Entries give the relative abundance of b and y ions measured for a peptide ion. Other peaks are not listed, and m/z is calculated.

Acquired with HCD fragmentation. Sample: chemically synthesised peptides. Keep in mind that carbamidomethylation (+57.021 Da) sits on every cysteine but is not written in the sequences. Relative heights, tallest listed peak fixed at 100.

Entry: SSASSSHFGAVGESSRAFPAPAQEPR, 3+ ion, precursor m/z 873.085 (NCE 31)
    175.071:8 [b2]
    175.119:5 [y1]
    246.108:7 [b3]
    272.172:72 [y2]
    333.140:7 [b4]
    349.185:2 [y6^2]
    401.214:1 [y3]
    420.173:2 [b5]
    433.230:3 [y8^2]
    506.764:1 [y9^2]
    507.205:2 [b6]
    529.273:1 [y4]
    600.310:1 [y5]
    620.333:1 [y11^2]
    644.263:21 [b7]
    646.281:1 [b14^2]
    663.849:2 [y12^2]
    697.363:9 [y6]
    707.365:18 [y13^2]
    767.848:4 [b16^2]
    771.887:3 [y14^2]
    800.397:33 [y15^2]
    803.366:5 [b17^2]
    848.353:5 [b9]
    849.932:21 [y16^2]
    865.453:26 [y8]
    876.900:11 [b18^2]
    885.450:13 [y17^2]
    913.961:100 [y18^2]
    919.390:8 [b10]
    960.945:6 [b20^2]
    987.495:75 [y19^2]
    1012.521:4 [y9]
    1018.459:7 [b11]
    1056.025:29 [y20^2]
    1075.480:1 [b12]
    1083.558:4 [y10]
    1099.541:20 [y21^2]
    1109.020:2 [b23^2]
    1143.057:12 [y22^2]
    1173.541:10 [b24^2]
    1186.573:10 [y23^2]
    1204.523:2 [b13]
    1222.091:4 [y24^2]

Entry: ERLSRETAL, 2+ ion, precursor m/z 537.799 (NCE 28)
    132.102:9 [y1]
    203.139:8 [y2]
    286.151:6 [b2]
    304.187:2 [y3]
    321.688:5 [b5^2]
    386.209:10 [b6^2]
    399.235:1 [b3]
    433.229:1 [y4]
    436.733:6 [b7^2]
    472.251:17 [b8^2]
    473.277:100 [y8^2]
    486.267:2 [b4]
    676.362:6 [y6]
    789.446:17 [y7]

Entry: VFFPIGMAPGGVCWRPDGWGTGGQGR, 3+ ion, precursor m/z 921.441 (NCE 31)
    175.119:3 [y1]
    247.144:45 [b2]
    394.213:4 [b3]
    474.242:1 [y5]
    491.265:3 [b4]
    622.300:1 [y12^2]
    632.311:1 [y7]
    661.371:2 [b6]
    715.340:2 [y13^2]
    795.355:2 [y14^2]
    863.448:2 [b8]
    873.400:2 [y16^2]
    875.412:30 [y9]
    901.911:5 [y17^2]
    950.437:100 [y18^2]
    985.956:33 [y19^2]
    1051.476:16 [y20^2]
    1079.987:70 [y21^2]
    1087.492:4 [y11]
    1136.529:15 [y22^2]
    1185.055:53 [y23^2]
    1258.589:8 [y24^2]

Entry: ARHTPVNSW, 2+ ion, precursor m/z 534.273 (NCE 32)
    205.097:74 [y1]
    228.146:20 [b2]
    233.630:8 [b4^2]
    282.156:5 [b5^2]
    292.129:76 [y2]
    331.690:27 [b6^2]
    365.204:14 [b3]
    388.712:67 [b7^2]
    406.172:11 [y3]
    432.228:35 [b8^2]
    466.252:71 [b4]
    563.305:5 [b5]
    602.293:26 [y5]
    662.373:80 [b6]
    776.416:100 [b7]
    863.448:27 [b8]

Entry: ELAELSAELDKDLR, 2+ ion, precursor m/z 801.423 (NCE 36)
    175.119:15 [y1]
    243.134:35 [b2]
    288.203:100 [y2]
    314.171:25 [b3]
    403.230:6 [y3]
    443.214:13 [b4]
    480.261:2 [y8^2]
    523.777:6 [y9^2]
    531.325:29 [y4]
    556.298:1 [b5]
    580.320:4 [y10^2]
    644.841:2 [y11^2]
    646.352:10 [y5]
    680.359:4 [y12^2]
    759.436:16 [y6]
    888.479:20 [y7]
    959.516:28 [y8]
    1046.548:73 [y9]
    1159.632:29 [y10]
    1288.674:13 [y11]
    1359.711:13 [y12]

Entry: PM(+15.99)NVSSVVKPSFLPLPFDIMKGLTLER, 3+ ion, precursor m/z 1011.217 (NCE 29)
    175.119:32 [y1]
    245.095:22 [b2]
    359.138:19 [b3]
    417.246:16 [y3]
    458.207:40 [b4]
    545.239:11 [b5]
    631.377:9 [y5]
    632.271:8 [b6]
    688.399:40 [y6]
    701.874:12 [b13^2]
    710.387:100 [y12^2]
    731.339:16 [b7]
    750.400:10 [b14^2]
    806.942:11 [b15^2]
    815.455:46 [y14^2]
    830.408:27 [b8]
    947.534:27 [y8]
    958.503:12 [b9]
    1037.574:28 [y18^2]
    1151.156:11 [y20^2]
    1175.645:11 [y10]
    1287.722:23 [y23^2]
    1402.740:22 [b13]
    1419.766:75 [y12]
    1629.903:24 [y14]

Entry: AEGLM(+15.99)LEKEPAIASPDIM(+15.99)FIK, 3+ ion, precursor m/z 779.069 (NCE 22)
    147.113:6 [y1]
    201.087:7 [b2]
    258.108:6 [b3]
    260.197:3 [y2]
    371.193:7 [b4]
    407.265:3 [y3]
    440.236:52 [y7^2]
    483.752:30 [y8^2]
    509.250:5 [b9^2]
    518.228:8 [b5]
    519.270:5 [y9^2]
    554.301:3 [y4]
    557.776:14 [b10^2]
    575.812:12 [y10^2]
    593.295:52 [b11^2]
    631.312:9 [b6]
    649.837:73 [b12^2]
    659.857:25 [y12^2]
    667.385:4 [y5]
    685.355:66 [b13^2]
    724.379:1 [y13^2]
    728.871:56 [b14^2]
    760.355:10 [b7]
    782.412:4 [y6]
    788.426:4 [y14^2]
    852.948:5 [y15^2]
    879.464:100 [y7]
    888.450:3 [b8]
    891.453:3 [b17^2]
    909.490:9 [y16^2]
    966.496:67 [y8]
    983.007:13 [y17^2]
    1017.492:19 [b9]
    1037.534:77 [y9]
    1039.549:6 [y18^2]
    1068.060:7 [y19^2]
    1095.047:2 [b20^2]
    1150.618:12 [y10]
    1185.582:25 [b11]
    1221.655:2 [y11]
    1298.666:10 [b12]
    1318.708:3 [y12]
    1369.703:7 [b13]
    1456.735:4 [b14]

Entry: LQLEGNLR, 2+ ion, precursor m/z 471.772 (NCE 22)
    175.119:1 [y1]
    242.150:64 [b2]
    288.203:1 [y2]
    294.659:1 [y5^2]
    351.201:2 [y6^2]
    355.234:8 [b3]
    402.246:1 [y3]
    415.230:10 [y7^2]
    459.267:14 [y4]
    484.277:2 [b4]
    541.298:1 [b5]
    588.310:25 [y5]
    655.341:1 [b6]
    701.394:100 [y6]
    768.425:1 [b7]
    829.453:3 [y7]

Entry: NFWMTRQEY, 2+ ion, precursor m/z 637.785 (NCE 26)
    182.081:11 [y1]
    262.119:32 [b2]
    311.124:1 [y2]
    439.182:1 [y3]
    448.198:33 [b3]
    482.727:1 [b7^2]
    507.229:8 [y7^2]
    547.248:4 [b8^2]
    579.238:2 [b4]
    580.763:4 [y8^2]
    595.283:8 [y4]
    680.286:1 [b5]
    696.331:33 [y5]
    827.372:69 [y6]
    836.387:6 [b6]
    964.446:8 [b7]
    1013.451:100 [y7]
    1093.488:7 [b8]
    1160.519:2 [y8]

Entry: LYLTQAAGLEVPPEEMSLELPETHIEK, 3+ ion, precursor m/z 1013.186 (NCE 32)
    147.113:2 [y1]
    276.155:2 [y2]
    277.155:25 [b2]
    389.239:3 [y3]
    390.239:6 [b3]
    427.224:3 [y7^2]
    491.286:4 [b4]
    526.298:6 [y4]
    619.345:1 [b5]
    627.346:7 [y5]
    648.346:3 [y11^2]
    690.382:4 [b6]
    756.389:3 [y6]
    818.441:3 [b8]
    853.441:41 [y7]
    891.435:5 [y15^2]
    939.961:100 [y16^2]
    966.525:12 [y8]
    989.496:2 [y17^2]
    1060.567:5 [b10]
    1095.568:10 [y9]
    1159.636:3 [b11]
    1208.652:5 [y10]
    1295.684:9 [y11]
    1426.725:5 [y12]
    1555.767:2 [y13]
    1781.863:6 [y15]
    1878.915:15 [y16]